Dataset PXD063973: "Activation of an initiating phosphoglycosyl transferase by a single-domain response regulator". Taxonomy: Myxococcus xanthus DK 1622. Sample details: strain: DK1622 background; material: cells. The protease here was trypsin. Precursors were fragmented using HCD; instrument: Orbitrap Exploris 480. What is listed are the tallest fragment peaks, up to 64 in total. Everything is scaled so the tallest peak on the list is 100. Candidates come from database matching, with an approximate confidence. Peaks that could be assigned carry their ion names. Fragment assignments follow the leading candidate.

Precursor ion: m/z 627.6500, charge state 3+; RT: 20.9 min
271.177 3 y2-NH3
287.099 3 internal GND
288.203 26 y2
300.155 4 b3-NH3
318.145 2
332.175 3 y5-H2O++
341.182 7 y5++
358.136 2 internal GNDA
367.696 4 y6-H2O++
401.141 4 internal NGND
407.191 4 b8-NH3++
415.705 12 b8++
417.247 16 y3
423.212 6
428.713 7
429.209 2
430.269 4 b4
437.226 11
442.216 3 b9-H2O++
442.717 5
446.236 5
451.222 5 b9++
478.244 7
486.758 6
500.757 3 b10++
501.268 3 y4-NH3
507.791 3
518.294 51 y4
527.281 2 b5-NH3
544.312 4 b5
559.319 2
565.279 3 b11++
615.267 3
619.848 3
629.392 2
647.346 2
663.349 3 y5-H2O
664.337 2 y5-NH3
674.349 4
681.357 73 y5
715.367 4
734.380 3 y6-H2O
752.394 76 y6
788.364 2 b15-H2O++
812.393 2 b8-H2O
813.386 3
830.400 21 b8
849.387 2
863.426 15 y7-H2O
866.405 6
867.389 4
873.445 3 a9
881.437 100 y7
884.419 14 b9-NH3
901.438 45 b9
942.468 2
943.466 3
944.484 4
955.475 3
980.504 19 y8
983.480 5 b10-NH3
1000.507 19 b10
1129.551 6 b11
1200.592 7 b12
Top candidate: SKTINGNDAVEAYTELR
Confidence: confident, 98%
Elemental formula: C79H129N23O30; Monoisotopic mass: 1879.9276 Da; Matched intensity: 85%; Bond coverage: 10 of 16; Protein match: 2-oxoisovalerate dehydrogenase subunit alpha (MXAN_4564, Q1D3P1); Taxon: Myxococcus xanthus; Stretches of unproven order: S1-I4, G6-D8, L16-R17